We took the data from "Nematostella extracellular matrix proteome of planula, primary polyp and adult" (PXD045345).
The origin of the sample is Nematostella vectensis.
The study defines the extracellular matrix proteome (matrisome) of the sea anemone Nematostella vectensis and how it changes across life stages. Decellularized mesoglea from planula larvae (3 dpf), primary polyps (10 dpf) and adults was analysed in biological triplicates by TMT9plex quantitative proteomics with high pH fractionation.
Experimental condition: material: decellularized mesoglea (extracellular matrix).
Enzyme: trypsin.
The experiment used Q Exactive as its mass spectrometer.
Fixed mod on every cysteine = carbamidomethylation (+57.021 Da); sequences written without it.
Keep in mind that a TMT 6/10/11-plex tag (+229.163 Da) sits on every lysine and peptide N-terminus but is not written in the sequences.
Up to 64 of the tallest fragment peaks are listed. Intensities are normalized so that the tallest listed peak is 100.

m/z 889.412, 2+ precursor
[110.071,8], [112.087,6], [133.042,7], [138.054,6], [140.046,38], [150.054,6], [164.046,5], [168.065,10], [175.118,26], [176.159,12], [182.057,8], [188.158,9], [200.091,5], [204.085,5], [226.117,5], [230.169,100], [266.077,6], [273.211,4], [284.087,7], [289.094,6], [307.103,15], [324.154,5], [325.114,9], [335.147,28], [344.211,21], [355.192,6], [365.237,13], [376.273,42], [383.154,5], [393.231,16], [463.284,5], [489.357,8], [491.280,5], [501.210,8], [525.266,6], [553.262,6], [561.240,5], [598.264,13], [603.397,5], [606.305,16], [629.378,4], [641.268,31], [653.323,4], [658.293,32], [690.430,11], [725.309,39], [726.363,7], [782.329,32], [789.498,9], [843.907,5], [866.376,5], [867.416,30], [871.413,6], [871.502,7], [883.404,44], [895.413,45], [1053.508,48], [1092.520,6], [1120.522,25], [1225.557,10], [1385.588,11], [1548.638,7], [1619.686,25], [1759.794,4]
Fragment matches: {"175.118": "y1 +R", "335.147": "y2 +C", "561.240": "y4 +PE", "658.293": "y5 +P", "883.404": "y7 +PQ", "1053.508": "y9 +GI", "1225.557": "y11 +GN[+0.9840]", "1385.588": "y12 +C", "393.231": "b1 +Y", "553.262": "b2 +C", "725.309": "b4 +GN[+0.9840]", "782.329": "b5 +G", "895.413": "b6 +I", "1120.522": "b8 +PQ", "641.268": "y5-NH3", "866.376": "y7-NH3", "365.237": "a1", "525.266": "a2", "867.416": "a6", "226.117": "int(PQ)", "324.154": "int(PPE)", "112.087": "R-NH3 immonium", "133.042": "C(cam) immonium", "230.169": "intact tag"}
Candidate: YCGN[+0.9840]GIPQPPECR (prob. 0.99)
Calculated monoisotopic mass: 1776.8126 Da
Cleavages seen: 9 of 12
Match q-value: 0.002